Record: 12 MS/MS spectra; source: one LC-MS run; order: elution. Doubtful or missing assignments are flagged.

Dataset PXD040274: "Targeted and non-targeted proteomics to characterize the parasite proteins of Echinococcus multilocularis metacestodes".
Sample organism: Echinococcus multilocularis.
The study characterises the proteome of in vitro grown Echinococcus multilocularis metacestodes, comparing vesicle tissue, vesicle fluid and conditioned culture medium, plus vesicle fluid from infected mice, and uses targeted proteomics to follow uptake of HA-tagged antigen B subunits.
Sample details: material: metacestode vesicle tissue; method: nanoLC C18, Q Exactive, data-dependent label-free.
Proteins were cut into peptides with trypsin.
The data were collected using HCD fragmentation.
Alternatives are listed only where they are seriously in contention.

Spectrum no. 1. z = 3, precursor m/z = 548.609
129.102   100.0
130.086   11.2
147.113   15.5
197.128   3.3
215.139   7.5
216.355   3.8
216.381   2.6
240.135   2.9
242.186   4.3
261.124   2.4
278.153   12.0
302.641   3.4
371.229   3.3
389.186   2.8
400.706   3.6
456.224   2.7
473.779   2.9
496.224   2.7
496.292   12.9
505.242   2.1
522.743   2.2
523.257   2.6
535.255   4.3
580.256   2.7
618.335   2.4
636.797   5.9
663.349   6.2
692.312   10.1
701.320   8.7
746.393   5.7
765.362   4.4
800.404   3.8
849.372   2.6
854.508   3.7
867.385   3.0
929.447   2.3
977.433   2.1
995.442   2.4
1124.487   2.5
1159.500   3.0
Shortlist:
- LKELDDEHKQEMK at M+1 (99%)
Bonds covered: 11 of 12; Source protein: STE20 serine:threonine protein kinase (EmuJ_001193000, A0A068Y0R9); Residues whose order the peaks leave open: Q10-E11
Peak labels: 129.102 = y1-H2O | 147.113 = y1 | 278.153 = y2 | 130.086 = y1-NH3 | 692.312 = y11-H2O 2+ | 701.320 = y11 2+ | 663.349 = y5 | 636.797 = y10 2+ | 765.362 = y12 2+ | 242.186 = b2 | 535.255 = y4 | 800.404 = y6 | 400.706 = y6 2+ | 371.229 = b3 | 1159.500 = y9 | 389.186 = y3-H2O | 456.224 = y7-H2O 2+ | 580.256 = y9 2+ | 261.124 = y2-NH3 | 929.447 = y7 | 522.743 = y8 2+

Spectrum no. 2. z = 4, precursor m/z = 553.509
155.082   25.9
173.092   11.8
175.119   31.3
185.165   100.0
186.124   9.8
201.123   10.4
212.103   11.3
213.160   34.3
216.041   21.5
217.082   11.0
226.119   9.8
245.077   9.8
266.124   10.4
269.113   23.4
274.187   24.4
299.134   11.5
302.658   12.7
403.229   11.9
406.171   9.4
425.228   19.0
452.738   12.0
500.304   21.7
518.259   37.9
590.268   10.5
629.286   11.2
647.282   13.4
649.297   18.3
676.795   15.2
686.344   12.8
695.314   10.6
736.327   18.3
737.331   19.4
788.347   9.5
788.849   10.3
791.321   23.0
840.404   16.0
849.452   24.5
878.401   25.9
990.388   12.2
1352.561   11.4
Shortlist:
- VLGPGSGPGHPAGHHQMTSHYS (60%)
- something unlisted (40%)
Peak labels: 185.165 = a2 | 213.160 = b2 | 269.113 = y2 | 736.327 = y13-H2O 2+ | 676.795 = y12 2+ | 299.134 = int GPGS | 1352.561 = y12 | 212.103 = int GPG | 266.124 = int AGH | 226.119 = int PAG | 406.171 = y3

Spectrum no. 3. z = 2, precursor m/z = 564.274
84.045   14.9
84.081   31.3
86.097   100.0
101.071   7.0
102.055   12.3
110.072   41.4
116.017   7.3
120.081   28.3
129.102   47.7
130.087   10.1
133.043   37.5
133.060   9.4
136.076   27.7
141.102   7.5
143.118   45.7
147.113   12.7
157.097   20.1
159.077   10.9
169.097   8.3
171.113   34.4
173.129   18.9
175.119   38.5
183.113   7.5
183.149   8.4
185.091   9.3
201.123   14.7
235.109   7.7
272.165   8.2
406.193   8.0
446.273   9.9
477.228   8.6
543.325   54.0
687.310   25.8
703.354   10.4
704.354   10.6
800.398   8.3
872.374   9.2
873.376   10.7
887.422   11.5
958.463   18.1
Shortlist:
- PSGFYVASGDK (75%)
- something unlisted (25%)
Peak labels: 129.102 = y1-H2O | 84.081 = K-NH3 immonium | 120.081 = F immonium | 136.076 = Y immonium | 157.097 = a2 | 147.113 = y1 | 704.354 = b7-H2O | 130.087 = y1-NH3 | 185.091 = b2 | 477.228 = y5 | 406.193 = y4

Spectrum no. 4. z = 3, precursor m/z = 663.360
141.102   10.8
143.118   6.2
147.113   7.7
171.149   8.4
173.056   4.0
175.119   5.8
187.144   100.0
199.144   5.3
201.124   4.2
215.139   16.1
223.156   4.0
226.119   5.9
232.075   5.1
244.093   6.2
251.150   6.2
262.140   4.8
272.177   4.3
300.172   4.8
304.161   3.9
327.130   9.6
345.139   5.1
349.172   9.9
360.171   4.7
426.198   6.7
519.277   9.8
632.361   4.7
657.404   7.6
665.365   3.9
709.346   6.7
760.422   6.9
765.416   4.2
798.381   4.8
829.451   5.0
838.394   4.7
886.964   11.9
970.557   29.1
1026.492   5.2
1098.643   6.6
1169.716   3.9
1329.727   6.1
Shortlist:
- TLDGATVC[Carbamidomethyl]AKPLGAIGISDK at M+1 (99%)
Bonds covered: 12 of 19; Source protein: Fascin 2 (EmuJ_000181100, A0A087W040); Residues whose order the peaks leave open: T1-L2, G4-A5, T6-V7, C8-A9, P11-L12, G13-A14, G16-I17
Peak labels: 187.144 = a2 | 970.557 = y10 | 215.139 = b2 | 886.964 = y18 2+ | 349.172 = y3 | 519.277 = y5 | 147.113 = y1 | 760.422 = y8 | 1098.643 = y11 | 244.093 = int DGA | 1329.727 = y13 | 232.075 = int C[Carbamidomethyl]A | 345.139 = int DGAT | 829.451 = y17 2+ | 262.140 = y2 | 360.171 = int C[Carbamidomethyl]AK | 632.361 = y6 | 201.124 = int TV | 765.416 = y15 2+ | 173.056 = int DG | 665.365 = y13 2+

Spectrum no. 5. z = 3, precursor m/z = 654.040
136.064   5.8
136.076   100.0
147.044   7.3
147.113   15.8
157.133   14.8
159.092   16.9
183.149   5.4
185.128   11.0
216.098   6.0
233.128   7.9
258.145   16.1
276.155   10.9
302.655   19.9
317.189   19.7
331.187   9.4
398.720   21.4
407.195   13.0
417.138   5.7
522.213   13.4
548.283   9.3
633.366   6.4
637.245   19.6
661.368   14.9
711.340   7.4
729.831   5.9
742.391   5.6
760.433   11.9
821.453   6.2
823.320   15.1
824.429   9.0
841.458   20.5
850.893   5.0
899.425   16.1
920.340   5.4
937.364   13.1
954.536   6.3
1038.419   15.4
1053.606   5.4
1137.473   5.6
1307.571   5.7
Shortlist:
- LASLGVDHLVLPNQQVQK at M+1 (90%)
Bonds covered: 5 of 17; Source protein: Adducin related protein (EmuJ_000830600, A0A068YEQ8); Residues whose order the peaks leave open: L1-A2, S3-L9, P12-Q17
Peak labels: 841.458 = y7 | 258.145 = y2-NH3 | 147.113 = y1 | 157.133 = a2 | 185.128 = b2 | 824.429 = y7-NH3 | 954.536 = y8 | 1053.606 = y9

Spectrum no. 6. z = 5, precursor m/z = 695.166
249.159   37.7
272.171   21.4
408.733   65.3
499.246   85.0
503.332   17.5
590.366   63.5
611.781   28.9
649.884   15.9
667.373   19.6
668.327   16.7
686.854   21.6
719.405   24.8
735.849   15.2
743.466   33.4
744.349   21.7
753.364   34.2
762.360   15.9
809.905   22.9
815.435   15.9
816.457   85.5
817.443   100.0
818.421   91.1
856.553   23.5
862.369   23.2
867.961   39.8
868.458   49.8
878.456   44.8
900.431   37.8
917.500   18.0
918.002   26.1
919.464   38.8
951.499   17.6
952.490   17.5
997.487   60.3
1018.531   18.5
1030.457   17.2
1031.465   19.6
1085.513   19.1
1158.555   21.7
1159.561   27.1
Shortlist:
- IYWQHEVEHLSTLVTPASRPPPDPESSLKR at M+2 (90%)
Bonds covered: 11 of 29; Source protein: Epidermal growth factor receptor kinase (EmuJ_000099700, A0A087VYN4); Residues whose order the peaks leave open: I1-E8, S11-T12, P16-D23, S27-R30
Peak labels: 817.443 = y15 2+ | 816.457 = y7 | 408.733 = y7 2+ | 590.366 = y5 | 868.458 = b14 2+ | 867.961 = y16 2+ | 249.159 = a2 | 753.364 = b12-H2O 2+ | 611.781 = b9 2+ | 918.002 = y17 2+ isotope | 719.405 = y6 | 809.905 = b13-H2O 2+ | 1085.513 = b8 | 917.500 = y17 2+ | 503.332 = y4 | 668.327 = b10 2+ | 762.360 = b12 2+

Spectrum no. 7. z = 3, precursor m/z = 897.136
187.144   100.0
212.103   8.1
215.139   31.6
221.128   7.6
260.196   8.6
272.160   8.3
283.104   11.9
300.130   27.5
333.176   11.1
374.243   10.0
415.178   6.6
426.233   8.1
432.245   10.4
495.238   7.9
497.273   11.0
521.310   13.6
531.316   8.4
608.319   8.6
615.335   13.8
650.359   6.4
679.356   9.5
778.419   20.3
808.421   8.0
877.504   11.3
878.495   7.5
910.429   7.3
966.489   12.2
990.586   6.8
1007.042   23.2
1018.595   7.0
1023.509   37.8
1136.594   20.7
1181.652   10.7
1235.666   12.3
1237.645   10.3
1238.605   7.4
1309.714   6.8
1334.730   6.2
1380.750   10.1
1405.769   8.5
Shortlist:
- TLGTAAC[Carbamidomethyl]PPYHLAVVIGGTSAEFNLK at M+2 (99%)
Bonds covered: 14 of 25; Source protein: fumarate hydratase (EmuJ_000256500, A0A087W2H9); Residues whose order the peaks leave open: T1-L2, T4-C7, P8-L12, G18-T19, S20-A21, L25-K26
Peak labels: 187.144 = a2 | 1023.509 = y10 | 215.139 = b2 | 1007.042 = y19 2+ | 1136.594 = y11 | 521.310 = y4 | 1235.666 = y12 | 966.489 = y9 | 497.273 = b6-H2O | 374.243 = y3 | 679.356 = int PPYHLA | 260.196 = y2 | 608.319 = int PPYHL | 1405.769 = y14 | 272.160 = b3 | 426.233 = b5-H2O | 808.421 = y7 | 495.238 = int PPYH | 650.359 = y5 | 1334.730 = y13

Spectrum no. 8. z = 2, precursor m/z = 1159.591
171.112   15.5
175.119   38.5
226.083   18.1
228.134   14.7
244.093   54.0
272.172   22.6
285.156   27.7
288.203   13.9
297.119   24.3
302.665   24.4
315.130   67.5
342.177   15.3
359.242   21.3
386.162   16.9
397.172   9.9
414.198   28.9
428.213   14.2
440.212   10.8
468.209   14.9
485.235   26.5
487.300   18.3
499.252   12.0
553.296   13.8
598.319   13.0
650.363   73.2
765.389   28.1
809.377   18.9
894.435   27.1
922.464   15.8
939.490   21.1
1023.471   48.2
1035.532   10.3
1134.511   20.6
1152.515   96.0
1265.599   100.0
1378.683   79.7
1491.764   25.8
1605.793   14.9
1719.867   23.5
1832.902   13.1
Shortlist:
- AVNEALNNLLIEEEDYQALR at M+1 (99%)
Bonds covered: 17 of 19; Source protein: Clathrin heavy chain (EmuJ_000122200, A0A087VZ25); Residues whose order the peaks leave open: A1-V2
Peak labels: 1265.599 = y10 | 1152.515 = y9 | 1378.683 = y11 | 650.363 = y5 | 315.130 = int NEA | 244.093 = int NE | 1023.471 = y8 | 175.119 = y1 | 414.198 = b4 | 765.389 = y6 | 285.156 = b3 | 894.435 = y7 | 485.235 = b5 | 1491.764 = y12 | 297.119 = int NEA-H2O | 1719.867 = y14 | 359.242 = y3 | 939.490 = b9 | 1134.511 = y9-H2O | 809.377 = b8-NH3 | 487.300 = y4 | 226.083 = int NE-H2O | 922.464 = b9-NH3 | 171.112 = b2 | 342.177 = int LNN | 468.209 = b5-NH3 | 228.134 = int LN | 428.213 = int NEAL | 288.203 = y2 | 598.319 = b6 | 397.172 = b4-NH3

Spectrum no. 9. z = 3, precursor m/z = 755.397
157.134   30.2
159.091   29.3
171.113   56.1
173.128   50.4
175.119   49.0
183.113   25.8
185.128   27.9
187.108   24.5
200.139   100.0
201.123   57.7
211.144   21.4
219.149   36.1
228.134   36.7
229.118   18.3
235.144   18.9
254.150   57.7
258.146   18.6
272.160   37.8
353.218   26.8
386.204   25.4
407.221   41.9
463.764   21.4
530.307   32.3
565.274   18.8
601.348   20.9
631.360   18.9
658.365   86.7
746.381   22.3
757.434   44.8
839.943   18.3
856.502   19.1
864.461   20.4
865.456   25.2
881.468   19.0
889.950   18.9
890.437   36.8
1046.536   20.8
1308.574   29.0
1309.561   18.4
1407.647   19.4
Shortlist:
- AVTVIAAMMHQLDHQLVEQK at M+2 (85%)
- something unlisted (15%)
Bonds covered: 5 of 19; Source protein: Exocyst complex component 8 (EmuJ_000902400, A0A068YGA8); Residues whose order the peaks leave open: A1-V2, V4-I5, A6-M8, M9-D13, H14-K20
Peak labels: 254.150 = b3-H2O | 171.113 = b2 | 757.434 = b8 | 272.160 = b3 | 353.218 = b4-H2O | 386.204 = y3-H2O | 1046.536 = y18 2+ | 864.461 = y7-NH3 | 881.468 = y7 | 889.950 = y15 2+ | 258.146 = y2-NH3

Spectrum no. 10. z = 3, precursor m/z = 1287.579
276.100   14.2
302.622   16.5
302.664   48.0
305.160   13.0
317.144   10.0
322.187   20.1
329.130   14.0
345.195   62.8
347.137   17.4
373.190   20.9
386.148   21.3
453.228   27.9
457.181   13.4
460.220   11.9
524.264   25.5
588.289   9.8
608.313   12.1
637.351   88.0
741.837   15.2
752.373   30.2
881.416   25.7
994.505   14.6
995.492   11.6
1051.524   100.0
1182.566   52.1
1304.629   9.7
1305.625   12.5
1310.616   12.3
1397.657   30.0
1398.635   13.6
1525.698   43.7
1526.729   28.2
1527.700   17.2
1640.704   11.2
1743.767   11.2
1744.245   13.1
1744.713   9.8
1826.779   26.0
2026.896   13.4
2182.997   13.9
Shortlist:
- MGAISQTDC[Carbamidomethyl]NFAGSHVGVSIGEDGASQMGLEDLAMFR at M+2 (95%)
Bonds covered: 18 of 36; Residues whose order the peaks leave open: M1-I4, T7-V16, G17-V18, S19-I20, G21-D23, G24-A25, F36-R37
Peak labels: 1051.524 = y9 | 637.351 = y5 | 345.195 = a4 | 1182.566 = y10 | 1525.698 = y14 | 752.373 = y6 | 1397.657 = y12 | 453.228 = y3 | 1826.779 = y17 | 881.416 = y7 | 524.264 = y4 | 373.190 = b4 | 322.187 = y2 | 347.137 = int SQM | 994.505 = y8 | 329.130 = int SQM-H2O | 2182.997 = y21 | 2026.896 = y19 | 305.160 = y2-NH3 | 1310.616 = y11 | 460.220 = b5 | 1743.767 = y33 2+ | 317.144 = int SQT | 588.289 = b6

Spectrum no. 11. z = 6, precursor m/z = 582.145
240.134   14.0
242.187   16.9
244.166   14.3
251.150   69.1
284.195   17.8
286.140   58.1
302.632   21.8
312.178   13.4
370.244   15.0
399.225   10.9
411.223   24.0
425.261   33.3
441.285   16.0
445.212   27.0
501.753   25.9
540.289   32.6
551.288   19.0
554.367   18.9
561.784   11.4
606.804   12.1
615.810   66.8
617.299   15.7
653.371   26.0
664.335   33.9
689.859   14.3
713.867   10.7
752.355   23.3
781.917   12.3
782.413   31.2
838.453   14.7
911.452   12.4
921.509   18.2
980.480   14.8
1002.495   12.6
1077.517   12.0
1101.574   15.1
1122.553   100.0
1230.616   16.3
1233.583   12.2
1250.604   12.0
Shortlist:
- LHSDLADHLVEPVVDAVLAIKQPNEELDLHR at M+2 (99%)
Bonds covered: 19 of 30; Source protein: T complex protein 1 subunit zeta (EmuJ_000140900, A0A077RCZ4); Residues whose order the peaks leave open: L1-H2, S3-D7, V14-V17, A19-I20, P23-N24, H30-R31
Peak labels: 1122.553 = y9 | 251.150 = b2 | 615.810 = b11 2+ | 286.140 = int VDA | 664.335 = b12 2+ | 425.261 = y3 | 540.289 = y4 | 782.413 = y6 | 445.212 = b8 2+ | 653.371 = y5 | 501.753 = b9 2+ | 411.223 = int PVVD | 752.355 = b7 | 551.288 = b10 2+ | 284.195 = int AVL | 242.187 = int IK | 1230.616 = b11 | 441.285 = int AIKQ | 617.299 = y10-NH3 2+ | 1101.574 = b10 | 370.244 = int IKQ | 838.453 = y14 2+ | 689.859 = y11 2+ | 312.178 = y2 | 1002.495 = b9 | 911.452 = y7 | 781.917 = y13 2+ | 1233.583 = y10-NH3 | 606.804 = b11-H2O 2+ | 1250.604 = y10 | 561.784 = y9 2+ | 399.225 = int DAVL | 713.867 = b13 2+

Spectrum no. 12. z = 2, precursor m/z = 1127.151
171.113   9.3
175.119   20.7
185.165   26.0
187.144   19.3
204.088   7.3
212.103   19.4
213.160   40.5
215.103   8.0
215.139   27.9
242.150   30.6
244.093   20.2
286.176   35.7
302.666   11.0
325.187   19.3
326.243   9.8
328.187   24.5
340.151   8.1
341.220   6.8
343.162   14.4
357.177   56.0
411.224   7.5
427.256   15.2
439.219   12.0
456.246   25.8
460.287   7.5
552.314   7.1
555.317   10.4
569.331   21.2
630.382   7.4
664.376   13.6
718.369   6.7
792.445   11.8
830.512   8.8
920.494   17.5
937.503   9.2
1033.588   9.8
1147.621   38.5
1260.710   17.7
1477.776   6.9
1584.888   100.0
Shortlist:
- LVLQDVPNLINLQQGFTALR at M+1 (90%)
Bonds covered: 12 of 19; Source protein: Leucine rich repeat containing protein 15 (EmuJ_000500600, A0A068Y3K9); Residues whose order the peaks leave open: L1-V2, Q4-D5, P7-L9, G15-F16, T17-L19
Peak labels: 1584.888 = y14 | 357.177 = int LQD | 213.160 = b2 | 1147.621 = y10 | 286.176 = int TAL | 242.150 = int LQ | 185.165 = a2 | 456.246 = int VLQD | 569.331 = b5 | 175.119 = y1 | 244.093 = int QD | 212.103 = int PN | 325.187 = int PNL | 1260.710 = y11 | 920.494 = y8 | 343.162 = int QDV | 664.376 = y6 | 792.445 = y7 | 326.243 = b3 | 1033.588 = y9 | 215.103 = int DV | 460.287 = y4 | 552.314 = int PNLIN | 341.220 = int VLQ